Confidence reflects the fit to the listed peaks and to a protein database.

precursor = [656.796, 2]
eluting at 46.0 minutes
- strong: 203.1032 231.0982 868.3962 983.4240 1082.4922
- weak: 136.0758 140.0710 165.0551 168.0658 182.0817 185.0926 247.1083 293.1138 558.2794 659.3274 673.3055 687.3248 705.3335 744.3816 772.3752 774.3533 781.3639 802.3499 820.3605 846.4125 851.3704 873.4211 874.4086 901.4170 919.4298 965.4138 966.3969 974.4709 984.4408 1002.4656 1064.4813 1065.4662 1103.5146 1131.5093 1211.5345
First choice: TEVDSRWQEY
Match confidence: 99%
Modified residues: none
Chemical formula: C57H81N15O21
Monoisotopic mass: 1311.5731 Da
Backbone bonds with an ion: 8 of 9
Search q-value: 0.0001
Protein: Microtubule-actin cross-linking factor 1, isoforms 1/2/3/4/5 (MACF1, Q9UPN3)
Organism: Homo sapiens
Order not shown by the fragments: R6-W7
Peak assignments:
mz,ion
136.0758,imm(Y)
182.0817,y1
203.1032,a2
231.0982,b2
293.1138,y2-H2O
558.2794,int SRWQ
781.3639,y5
846.4125,a7
851.3704,y6-NH3
868.3962,y6
874.4086,b7
965.4138,y7-H2O
966.3969,y7-NH3
974.4709,a8
983.4240,y7
1002.4656,b8
1064.4813,y8-H2O
1065.4662,y8-NH3
1082.4922,y8
1103.5146,a9
1131.5093,b9
1211.5345,y9

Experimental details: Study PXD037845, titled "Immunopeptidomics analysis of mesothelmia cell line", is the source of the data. Taxon: Homo sapiens. The peptides were not produced by a protease digestion step. The instrument used was Orbitrap Fusion.